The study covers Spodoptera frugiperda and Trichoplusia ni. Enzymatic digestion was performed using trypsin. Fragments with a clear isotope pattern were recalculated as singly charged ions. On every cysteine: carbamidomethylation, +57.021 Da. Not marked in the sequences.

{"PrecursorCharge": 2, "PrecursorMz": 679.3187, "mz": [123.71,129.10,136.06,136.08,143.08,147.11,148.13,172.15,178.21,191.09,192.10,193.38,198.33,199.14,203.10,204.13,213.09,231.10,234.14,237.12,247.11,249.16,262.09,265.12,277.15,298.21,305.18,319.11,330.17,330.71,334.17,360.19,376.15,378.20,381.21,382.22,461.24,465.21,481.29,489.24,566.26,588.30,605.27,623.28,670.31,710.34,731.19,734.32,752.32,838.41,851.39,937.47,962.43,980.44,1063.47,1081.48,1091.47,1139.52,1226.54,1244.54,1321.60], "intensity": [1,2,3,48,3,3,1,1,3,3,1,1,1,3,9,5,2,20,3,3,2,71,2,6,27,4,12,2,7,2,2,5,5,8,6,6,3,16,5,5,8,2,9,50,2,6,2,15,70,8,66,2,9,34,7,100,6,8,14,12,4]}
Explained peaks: 147.11 is y1 | 204.13 is y2 | 305.18 is y3 | 465.21 is y4 | 566.26 is y5 | 623.28 is y6 | 752.32 is y7 | 851.39 is y8 | 980.44 is y9 | 1081.48 is y10 | 1244.54 is y11 | 277.15 is b2 | 378.20 is b3 | 129.10 is y1-H2O | 605.27 is y6-H2O | 734.32 is y7-H2O | 962.43 is y9-H2O | 1063.47 is y10-H2O | 1226.54 is y11-H2O | 360.19 is b3-H2O | 489.24 is b4-H2O | 588.30 is b5-H2O | 249.16 is a2 | 670.31 is p-H2O++ | 203.10 is internal-TE-CO | 213.09 is internal-TE-H2O | 231.10 is internal-TE | 237.12 is internal-YT-CO | 247.11 is internal-YT-H2O | 262.09 is internal-TC | 265.12 is internal-YT | 319.11 is internal-GTC | 330.17 is internal-TEV | 136.08 is imm Y
Peptide matches:
1) LYTEVEGTCTGK (confidence 99%)
PTMs: only the fixed ones; Molecular formula: C57H92N14O22S; Calculated mass: 1356.6231 Da; Precursor mass error: -0.2 ppm; Explained intensity: 88%; Cleavages seen: 11 of 11; Protein: DNA-directed RNA polymerase II subunit RPB7 (LOC118275870, A0A2H1V319); Position in protein: 30-41; Neutral mass: 1356.623 Da; Residues the ladder does not order: none